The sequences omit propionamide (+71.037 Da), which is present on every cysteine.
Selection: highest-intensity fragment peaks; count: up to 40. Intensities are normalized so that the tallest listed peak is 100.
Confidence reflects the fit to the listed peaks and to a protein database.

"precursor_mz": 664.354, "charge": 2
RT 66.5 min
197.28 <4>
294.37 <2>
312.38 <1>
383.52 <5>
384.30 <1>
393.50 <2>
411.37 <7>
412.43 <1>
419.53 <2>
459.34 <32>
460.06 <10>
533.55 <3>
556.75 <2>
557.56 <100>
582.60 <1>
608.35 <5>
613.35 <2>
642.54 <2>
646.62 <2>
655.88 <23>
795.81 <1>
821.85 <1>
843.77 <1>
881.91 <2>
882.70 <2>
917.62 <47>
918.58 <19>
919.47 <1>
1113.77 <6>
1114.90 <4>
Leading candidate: LTPVPASENPFR
P(correct): 85%
Alternatives: none in contention
Modifications: none
Elemental formula: C60H94N16O18
Theoretical neutral mass: 1326.6932 Da
Explained intensity: 80%
Bond coverage: 4 of 11
Protein match: Guanine nucleotide-binding protein G(I)/G(S)/G(O) subunit gamma-2 (GNG2, P59768)
Location: 51-62
Organism: Homo sapiens
Measured neutral mass: 1326.693 Da
Cleavage: one end was not made by the enzyme
Identified fragments: y4 = 533.55, y8 = 917.62, y8^2 = 459.34, y10 = 1113.77, y10^2 = 557.56, b3 = 312.38, b4 = 411.37, b2-18 = 197.28, b3-18 = 294.37, b4-18 = 393.50, a4 = 383.52, b4+i = 412.43, y8+i = 918.58, y10+i = 1114.90

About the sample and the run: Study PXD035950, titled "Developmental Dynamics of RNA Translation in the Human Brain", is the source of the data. The sample was prepared from Homo sapiens. Recorded for this sample: material: neurons. Digestion protease: trypsin. Instrument: LTQ Orbitrap Velos; fragmentation: CID. Expect fragment mass errors of up to 0.5 m/z.